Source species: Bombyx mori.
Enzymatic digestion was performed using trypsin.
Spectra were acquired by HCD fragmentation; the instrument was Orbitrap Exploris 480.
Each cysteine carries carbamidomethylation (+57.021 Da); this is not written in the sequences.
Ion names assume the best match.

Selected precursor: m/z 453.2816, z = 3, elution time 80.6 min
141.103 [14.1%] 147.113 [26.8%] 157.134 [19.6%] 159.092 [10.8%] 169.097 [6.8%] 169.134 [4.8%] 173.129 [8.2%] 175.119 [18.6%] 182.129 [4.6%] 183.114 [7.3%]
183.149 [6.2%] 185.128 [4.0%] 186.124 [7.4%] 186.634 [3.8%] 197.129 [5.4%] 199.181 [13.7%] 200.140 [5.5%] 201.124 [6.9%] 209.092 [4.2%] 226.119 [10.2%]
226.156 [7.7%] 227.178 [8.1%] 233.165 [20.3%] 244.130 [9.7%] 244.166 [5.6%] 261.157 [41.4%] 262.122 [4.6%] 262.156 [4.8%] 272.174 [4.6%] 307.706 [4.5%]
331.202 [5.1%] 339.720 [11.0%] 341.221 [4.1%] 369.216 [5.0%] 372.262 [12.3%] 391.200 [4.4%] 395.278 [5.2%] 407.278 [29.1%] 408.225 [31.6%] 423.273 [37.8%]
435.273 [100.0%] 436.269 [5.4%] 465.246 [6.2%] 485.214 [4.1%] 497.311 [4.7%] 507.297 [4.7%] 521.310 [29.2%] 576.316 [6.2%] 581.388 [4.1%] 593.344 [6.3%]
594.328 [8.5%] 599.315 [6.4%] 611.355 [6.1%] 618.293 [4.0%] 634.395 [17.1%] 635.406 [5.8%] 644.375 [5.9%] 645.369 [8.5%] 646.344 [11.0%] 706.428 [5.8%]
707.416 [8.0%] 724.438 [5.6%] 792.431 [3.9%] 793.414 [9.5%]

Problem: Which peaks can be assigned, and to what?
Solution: [(147.113, "y(1) +K"), (261.157, "y(2) +N"), (408.225, "y(3) +F"), (521.310, "y(4) +L"), (634.395, "y(5) +L"), (611.355, "b(6)"), (724.438, "b(7) +L"), (244.130, "y(2)-NH3"), (391.200, "y(3)-NH3"), (435.273, "b(4)-H2O"), (507.297, "b(5)-NH3"), (593.344, "b(6)-H2O"), (594.328, "b(6)-NH3"), (706.428, "b(7)-H2O"), (707.416, "b(7)-NH3"), (200.140, "a(2)"), (141.103, "internal PA-CO"), (169.097, "internal PA"), (173.129, "internal SL-CO"), (183.114, "internal SL-H2O"), (199.181, "internal LL-CO"), (201.124, "internal SL"), (226.156, "internal KP"), (227.178, "internal LL"), (369.216, "internal PASL")]

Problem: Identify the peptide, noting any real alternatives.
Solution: QVKPASLLLFNK - probable, 90%

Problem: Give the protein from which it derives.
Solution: Uncharacterized protein (693004, A0A8R2R5E5), residues 154 to 165; number of other genes with the same peptide: 1.

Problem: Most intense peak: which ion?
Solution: The signal at m/z 435.273 corresponds to b(4)-H2O, namely the first 4 residues (QVKP), charge 1+ after loss of water.

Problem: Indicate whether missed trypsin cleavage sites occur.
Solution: None.